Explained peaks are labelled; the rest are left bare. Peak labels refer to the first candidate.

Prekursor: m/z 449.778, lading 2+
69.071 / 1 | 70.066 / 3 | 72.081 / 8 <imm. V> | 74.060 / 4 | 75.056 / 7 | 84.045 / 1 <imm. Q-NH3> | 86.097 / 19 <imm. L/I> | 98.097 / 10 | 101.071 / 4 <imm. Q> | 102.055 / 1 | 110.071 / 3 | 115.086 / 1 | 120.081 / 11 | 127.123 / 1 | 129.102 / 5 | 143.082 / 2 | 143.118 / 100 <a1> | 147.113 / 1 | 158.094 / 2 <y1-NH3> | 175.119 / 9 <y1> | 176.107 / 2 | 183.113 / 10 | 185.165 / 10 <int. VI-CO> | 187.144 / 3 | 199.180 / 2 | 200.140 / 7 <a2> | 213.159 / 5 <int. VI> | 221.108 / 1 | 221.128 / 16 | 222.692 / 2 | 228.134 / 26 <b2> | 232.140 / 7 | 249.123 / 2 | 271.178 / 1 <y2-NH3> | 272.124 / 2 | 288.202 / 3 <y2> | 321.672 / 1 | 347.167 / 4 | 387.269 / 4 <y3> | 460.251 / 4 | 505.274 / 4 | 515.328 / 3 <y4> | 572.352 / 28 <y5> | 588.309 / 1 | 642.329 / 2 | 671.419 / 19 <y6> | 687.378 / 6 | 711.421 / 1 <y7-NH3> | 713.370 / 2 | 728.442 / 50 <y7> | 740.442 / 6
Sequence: [Carbamidomethyl]-IGVGQVIR - 0.85; else none of these - 0.15
Matched intensity: 70% | Cleavages seen: 7 of 7 | Precursor neutral mass: 897.541 Da

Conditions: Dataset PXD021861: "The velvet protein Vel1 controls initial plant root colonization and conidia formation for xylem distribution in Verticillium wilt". Organism(s): Verticillium dahliae JR2. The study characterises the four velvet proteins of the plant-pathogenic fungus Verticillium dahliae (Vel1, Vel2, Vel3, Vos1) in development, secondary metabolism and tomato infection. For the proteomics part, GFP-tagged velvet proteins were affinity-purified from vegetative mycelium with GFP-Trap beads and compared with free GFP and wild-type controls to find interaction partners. Proteolysis: trypsin. Which instrument? Q Exactive HF. Where isotope peaks gave a fragment's charge, it was converted to its singly charged m/z.